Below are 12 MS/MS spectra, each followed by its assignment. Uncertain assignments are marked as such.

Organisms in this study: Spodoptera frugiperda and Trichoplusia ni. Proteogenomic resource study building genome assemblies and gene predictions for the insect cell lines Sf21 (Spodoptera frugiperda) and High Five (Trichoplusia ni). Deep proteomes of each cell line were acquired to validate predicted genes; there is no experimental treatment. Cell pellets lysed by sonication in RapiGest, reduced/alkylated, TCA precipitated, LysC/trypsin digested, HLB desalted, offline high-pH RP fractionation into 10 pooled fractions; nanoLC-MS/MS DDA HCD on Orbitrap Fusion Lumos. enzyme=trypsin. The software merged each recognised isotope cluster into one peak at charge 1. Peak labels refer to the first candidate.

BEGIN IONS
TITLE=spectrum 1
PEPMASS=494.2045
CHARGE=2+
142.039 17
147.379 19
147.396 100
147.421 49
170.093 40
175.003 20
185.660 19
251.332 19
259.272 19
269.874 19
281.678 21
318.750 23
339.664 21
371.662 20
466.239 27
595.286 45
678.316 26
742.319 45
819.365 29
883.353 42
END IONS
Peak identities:
ion	m/z
y3	466.239
y4	595.286
y5-H2O	678.316
y5-H2O 2+	339.664
Top hit: MC[Carbamidomethyl]TEYQR
Match confidence: 60%

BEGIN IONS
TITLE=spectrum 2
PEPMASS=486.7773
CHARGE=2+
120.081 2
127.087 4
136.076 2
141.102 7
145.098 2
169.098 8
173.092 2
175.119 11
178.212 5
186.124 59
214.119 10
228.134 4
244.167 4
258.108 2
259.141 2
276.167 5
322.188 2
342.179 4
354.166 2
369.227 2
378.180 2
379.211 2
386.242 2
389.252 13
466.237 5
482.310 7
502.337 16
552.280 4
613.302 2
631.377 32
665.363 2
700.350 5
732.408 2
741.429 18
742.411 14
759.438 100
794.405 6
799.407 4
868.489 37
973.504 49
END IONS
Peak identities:
ion	m/z
y1	175.119
y2	276.167
y3	389.252
y4	502.337
y5	631.377
y6	759.438
b2	214.119
b3	342.179
y2-NH3	259.141
y6-H2O	741.429
y6-NH3	742.411
a2	186.124
internal-VQ	228.134
internal-QE	258.108
Top hit: NVQEILTR
Match confidence: 98%
Formula: C41H73N13O14
Theoretical neutral mass: 971.5400 Da
Precursor mass error: +0.1 ppm

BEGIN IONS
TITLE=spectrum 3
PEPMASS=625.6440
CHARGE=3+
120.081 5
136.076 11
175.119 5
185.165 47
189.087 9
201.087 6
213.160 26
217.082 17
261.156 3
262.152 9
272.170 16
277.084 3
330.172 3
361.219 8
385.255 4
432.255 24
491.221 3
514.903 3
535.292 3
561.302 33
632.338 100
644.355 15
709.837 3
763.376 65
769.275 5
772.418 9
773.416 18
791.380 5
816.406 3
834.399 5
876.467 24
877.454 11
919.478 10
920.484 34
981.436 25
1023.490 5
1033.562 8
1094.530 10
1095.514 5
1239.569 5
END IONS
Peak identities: no ion series assigned
Top hit: none found

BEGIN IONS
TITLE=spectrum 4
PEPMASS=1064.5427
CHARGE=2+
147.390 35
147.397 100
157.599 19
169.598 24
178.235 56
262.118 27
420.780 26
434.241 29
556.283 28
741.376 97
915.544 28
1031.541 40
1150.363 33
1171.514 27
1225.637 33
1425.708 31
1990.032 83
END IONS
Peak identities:
ion	m/z
y12	1425.708
b2	262.118
b8	915.544
Top hit: NFLITNLVQTNTGSYTWR
Match confidence: 55%

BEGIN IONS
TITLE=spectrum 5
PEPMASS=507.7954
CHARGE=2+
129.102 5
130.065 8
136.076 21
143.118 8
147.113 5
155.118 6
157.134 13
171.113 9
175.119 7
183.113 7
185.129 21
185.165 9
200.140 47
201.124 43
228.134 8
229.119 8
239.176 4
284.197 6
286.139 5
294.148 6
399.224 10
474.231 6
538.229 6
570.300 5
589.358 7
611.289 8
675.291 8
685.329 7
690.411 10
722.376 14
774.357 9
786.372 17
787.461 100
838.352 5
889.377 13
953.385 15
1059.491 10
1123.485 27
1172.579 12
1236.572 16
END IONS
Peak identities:
ion	m/z
y1	147.113
y5	589.358
y6	690.411
y7	787.461
b2	228.134
y1-H2O	129.102
a2	200.140
internal-PTS	286.139
internal-LPTS	399.224
Top hit: NLPTSLLEK
Match confidence: 70%

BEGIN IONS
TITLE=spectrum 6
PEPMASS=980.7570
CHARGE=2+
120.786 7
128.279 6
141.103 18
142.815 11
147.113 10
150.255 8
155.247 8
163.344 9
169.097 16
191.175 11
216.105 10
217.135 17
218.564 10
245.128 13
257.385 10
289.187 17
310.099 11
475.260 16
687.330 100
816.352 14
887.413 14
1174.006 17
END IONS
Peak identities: no ion series assigned
Top hit: unidentified

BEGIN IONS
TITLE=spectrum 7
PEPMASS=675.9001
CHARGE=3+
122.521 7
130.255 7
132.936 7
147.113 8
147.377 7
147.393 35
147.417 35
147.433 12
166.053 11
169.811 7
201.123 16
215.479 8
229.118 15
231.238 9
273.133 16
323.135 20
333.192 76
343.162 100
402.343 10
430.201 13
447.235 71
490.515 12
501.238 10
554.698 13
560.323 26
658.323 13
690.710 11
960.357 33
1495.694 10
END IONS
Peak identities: no ion series assigned
Top hit: no confident match

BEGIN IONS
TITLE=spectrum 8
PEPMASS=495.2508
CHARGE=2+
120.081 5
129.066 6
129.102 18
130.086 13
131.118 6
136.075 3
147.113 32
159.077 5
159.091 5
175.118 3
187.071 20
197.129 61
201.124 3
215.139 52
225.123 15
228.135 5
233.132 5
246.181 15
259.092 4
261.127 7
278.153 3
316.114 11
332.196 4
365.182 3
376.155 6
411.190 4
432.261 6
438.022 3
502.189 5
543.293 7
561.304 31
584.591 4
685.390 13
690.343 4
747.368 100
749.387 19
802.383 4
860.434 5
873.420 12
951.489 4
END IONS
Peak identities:
ion	m/z
y1	147.113
y2	246.181
y3	432.261
y4	561.304
y5	690.343
y6	747.368
y1-H2O	129.102
y1-NH3	130.086
y4-H2O	543.293
y6-H2O 2+	365.182
b2-H2O	225.123
b4-H2O	411.190
a2	215.139
internal-GE-CO	159.077
internal-GE	187.071
internal-EE	259.092
internal-GEE	316.114
immonium W	159.091
Top hit: EIGEEWVK
Match confidence: 98%
Formula: C45H68N10O15
Theoretical neutral mass: 988.4866 Da
Precursor mass error: +0.5 ppm

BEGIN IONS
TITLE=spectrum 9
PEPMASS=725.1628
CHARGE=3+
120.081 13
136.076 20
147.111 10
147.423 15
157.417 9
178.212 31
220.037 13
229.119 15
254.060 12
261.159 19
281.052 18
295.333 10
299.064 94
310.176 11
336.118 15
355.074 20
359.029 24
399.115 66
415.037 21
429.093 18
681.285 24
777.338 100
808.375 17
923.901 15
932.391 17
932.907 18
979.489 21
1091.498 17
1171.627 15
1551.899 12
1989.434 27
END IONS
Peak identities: no ion series assigned
Top hit: no peptide assigned

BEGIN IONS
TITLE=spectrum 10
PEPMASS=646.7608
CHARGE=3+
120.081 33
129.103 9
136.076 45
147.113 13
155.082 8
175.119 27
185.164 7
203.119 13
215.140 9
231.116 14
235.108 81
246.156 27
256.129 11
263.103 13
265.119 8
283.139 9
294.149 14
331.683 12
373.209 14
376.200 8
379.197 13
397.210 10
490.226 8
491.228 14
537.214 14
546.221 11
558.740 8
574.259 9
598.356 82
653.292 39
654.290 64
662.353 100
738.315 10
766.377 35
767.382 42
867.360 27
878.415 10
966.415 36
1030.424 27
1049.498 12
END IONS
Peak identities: no ion series assigned
Top hit: no reliable match

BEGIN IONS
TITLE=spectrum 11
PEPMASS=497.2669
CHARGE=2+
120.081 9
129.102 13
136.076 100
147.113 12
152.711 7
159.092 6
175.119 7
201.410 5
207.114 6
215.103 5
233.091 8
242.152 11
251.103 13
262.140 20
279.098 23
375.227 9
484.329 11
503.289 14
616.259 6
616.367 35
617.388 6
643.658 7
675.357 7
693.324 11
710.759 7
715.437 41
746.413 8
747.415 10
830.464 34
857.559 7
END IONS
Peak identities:
ion	m/z
y1	147.113
y2	262.140
y3	375.227
y4	503.289
y5	616.367
y6	715.437
y7	830.464
b2	279.098
y1-H2O	129.102
a2	251.103
internal-DV	215.103
internal-LQ	242.152
immonium Y	136.076
Top hit: YDVLQLDK
Match confidence: 99%
Formula: C45H72N10O15
Theoretical neutral mass: 992.5179 Da
Precursor mass error: +1.4 ppm

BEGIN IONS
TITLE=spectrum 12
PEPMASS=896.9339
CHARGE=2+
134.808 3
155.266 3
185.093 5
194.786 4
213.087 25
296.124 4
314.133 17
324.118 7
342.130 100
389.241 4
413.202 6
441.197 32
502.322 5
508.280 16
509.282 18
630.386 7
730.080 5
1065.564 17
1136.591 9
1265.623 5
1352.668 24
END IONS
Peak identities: no ion series assigned
Top hit: no confident match